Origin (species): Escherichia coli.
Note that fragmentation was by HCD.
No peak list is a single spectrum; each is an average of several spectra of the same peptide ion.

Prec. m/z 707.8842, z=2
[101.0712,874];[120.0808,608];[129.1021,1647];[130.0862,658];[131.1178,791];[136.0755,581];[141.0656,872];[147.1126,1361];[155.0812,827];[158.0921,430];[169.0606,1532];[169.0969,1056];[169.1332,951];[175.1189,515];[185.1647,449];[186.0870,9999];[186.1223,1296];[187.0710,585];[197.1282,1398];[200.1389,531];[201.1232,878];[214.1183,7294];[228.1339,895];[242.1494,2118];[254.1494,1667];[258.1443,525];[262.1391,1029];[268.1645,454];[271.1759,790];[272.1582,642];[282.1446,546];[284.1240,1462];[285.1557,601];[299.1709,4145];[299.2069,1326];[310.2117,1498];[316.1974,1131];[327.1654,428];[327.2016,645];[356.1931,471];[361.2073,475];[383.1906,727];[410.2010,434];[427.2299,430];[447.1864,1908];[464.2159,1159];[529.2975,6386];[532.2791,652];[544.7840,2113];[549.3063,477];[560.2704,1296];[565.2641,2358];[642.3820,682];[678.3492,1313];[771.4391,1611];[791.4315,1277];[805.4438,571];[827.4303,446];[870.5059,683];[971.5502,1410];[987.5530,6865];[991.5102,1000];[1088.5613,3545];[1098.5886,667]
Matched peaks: [(129.10, "y1-H2O"), (130.09, "y1-NH3"), (147.11, "y1"), (158.09, "a2"), (169.06, "b2-NH3"), (186.09, "b2"), (254.15, "internal ITG-H2O"), (258.14, "y2-H2O"), (271.18, "a3"), (272.16, "internal ITG"), (282.14, "b3-NH3"), (299.17, "b3"), (310.21, "internal PVL"), (410.20, "b4-H2O"), (447.19, "y4-NH3"), (464.22, "y4"), (565.26, "y5"), (678.35, "y6"), (791.43, "y7"), (987.55, "y9"), (1098.59, "y10-H2O")]
Likeliest peptide: ANLQ(deam)PVLITGMEK
ID confidence: 85%
Competing matches: AN(deam)LQPVLITGMEK (10%)
These differ only in where the modification sits.
Chemical formula: C62H107N15O20S; Backbone bonds with an ion: 8 of 12; Protein's organism: Escherichia coli; Stretches of unproven order: A1-N2, P5-V6, G10-E12
Likely interfering peptide: GGVIPGEYIPAVDK, 2+, precursor 707.88. Ions: b3 214.12, y2 262.14, b4 327.20, y3 361.21, y5 529.30, y6 642.38, y7 805.44, y9 991.51, y10 1088.56